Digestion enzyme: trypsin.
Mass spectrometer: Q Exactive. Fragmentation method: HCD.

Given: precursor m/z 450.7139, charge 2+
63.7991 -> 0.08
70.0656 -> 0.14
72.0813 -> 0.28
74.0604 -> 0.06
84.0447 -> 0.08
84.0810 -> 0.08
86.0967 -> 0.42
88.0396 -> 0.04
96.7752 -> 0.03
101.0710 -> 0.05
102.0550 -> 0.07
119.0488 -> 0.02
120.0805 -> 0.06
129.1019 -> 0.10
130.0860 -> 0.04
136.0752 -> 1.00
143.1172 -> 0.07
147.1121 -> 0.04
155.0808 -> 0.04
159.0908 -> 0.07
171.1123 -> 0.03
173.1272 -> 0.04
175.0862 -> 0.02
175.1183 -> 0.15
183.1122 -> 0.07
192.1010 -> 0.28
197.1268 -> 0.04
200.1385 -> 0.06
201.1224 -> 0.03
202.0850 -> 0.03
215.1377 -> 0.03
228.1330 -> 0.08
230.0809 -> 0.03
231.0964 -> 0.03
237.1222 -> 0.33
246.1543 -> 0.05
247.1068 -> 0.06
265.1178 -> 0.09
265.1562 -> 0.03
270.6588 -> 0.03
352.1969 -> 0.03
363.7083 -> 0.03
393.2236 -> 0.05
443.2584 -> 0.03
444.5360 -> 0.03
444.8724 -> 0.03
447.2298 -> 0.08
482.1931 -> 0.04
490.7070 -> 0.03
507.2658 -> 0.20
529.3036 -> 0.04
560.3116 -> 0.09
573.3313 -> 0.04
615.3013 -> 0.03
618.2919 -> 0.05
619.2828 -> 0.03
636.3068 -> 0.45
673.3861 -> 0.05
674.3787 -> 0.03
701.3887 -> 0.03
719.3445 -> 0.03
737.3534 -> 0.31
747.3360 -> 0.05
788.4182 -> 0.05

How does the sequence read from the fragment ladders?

The precursor has m/z 450.7139 and charge 2+, which gives a neutral mass of 899.413 Da.

Reading from the C-terminal end, the y series starts at water plus a proton (19.018):
y1 175.1183: +156.1005 = R
y2 246.1543: +71.0360 = A
y3 393.2236: +147.0693 = F
y4 507.2658: +114.0422 = N
y5 636.3068: +129.0410 = E
y6 737.3534: +101.0466 = T
Intact peptide (MH+) less the final y ion: 163.07 = Y

Match: YTENFAR, calculated mass 899.414 Da.

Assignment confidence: 99%
Marked peaks: imm. T 74.0604 | imm. E-H2O 84.0447 | imm. E 102.0550 | imm. F 120.0805 | imm. Y 136.0752 | y1 175.1183 | internal TE 231.0964 | a2 237.1222 | y2 246.1543 | b2-H2O 247.1068 | b2 265.1178 | y3 393.2236 | y4 507.2658 | y5-H2O 618.2919 | y5-NH3 619.2828 | y5 636.3068 | y6-H2O 719.3445 | y6 737.3534